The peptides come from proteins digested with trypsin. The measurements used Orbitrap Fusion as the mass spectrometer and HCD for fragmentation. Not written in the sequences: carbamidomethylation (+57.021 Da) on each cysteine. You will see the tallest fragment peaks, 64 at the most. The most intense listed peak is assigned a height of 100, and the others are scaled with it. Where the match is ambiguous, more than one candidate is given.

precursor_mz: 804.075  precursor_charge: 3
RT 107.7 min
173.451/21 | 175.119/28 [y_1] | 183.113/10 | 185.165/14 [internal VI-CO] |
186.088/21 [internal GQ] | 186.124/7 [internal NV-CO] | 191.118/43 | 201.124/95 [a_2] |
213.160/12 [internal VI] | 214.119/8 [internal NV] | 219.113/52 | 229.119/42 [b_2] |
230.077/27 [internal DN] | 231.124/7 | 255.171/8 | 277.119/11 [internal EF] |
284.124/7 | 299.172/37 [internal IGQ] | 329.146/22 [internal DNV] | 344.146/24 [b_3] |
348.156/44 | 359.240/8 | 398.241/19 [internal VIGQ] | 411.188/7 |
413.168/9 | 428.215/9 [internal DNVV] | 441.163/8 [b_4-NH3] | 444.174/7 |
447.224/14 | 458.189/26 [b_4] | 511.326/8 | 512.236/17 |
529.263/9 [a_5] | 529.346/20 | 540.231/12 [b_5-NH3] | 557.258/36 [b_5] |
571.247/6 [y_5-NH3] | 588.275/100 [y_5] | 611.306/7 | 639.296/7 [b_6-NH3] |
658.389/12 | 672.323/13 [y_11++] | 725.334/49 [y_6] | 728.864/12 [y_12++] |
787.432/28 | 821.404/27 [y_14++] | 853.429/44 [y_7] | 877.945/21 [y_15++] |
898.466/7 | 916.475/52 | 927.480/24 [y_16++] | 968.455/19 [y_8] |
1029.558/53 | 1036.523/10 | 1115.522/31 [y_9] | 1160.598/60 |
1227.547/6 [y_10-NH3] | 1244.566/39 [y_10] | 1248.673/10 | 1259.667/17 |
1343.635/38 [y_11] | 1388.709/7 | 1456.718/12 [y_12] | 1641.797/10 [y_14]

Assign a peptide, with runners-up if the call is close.
DLDNVVIGQIVEFDKHPNSDR
Assignment confidence: firm

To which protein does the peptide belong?
Phenylalanine--tRNA ligase beta subunit (pheT, Q8RHB5), residues 41 to 61.

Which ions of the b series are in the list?
b2, b3, b4 and b5.

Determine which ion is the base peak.
m/z 588.275 = y_5; the last 5 residues (PNSDR), charge 1+.

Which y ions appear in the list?
y1, y5, y6, y7, y8, y9, y10, y11, y12, y14, y15 and y16.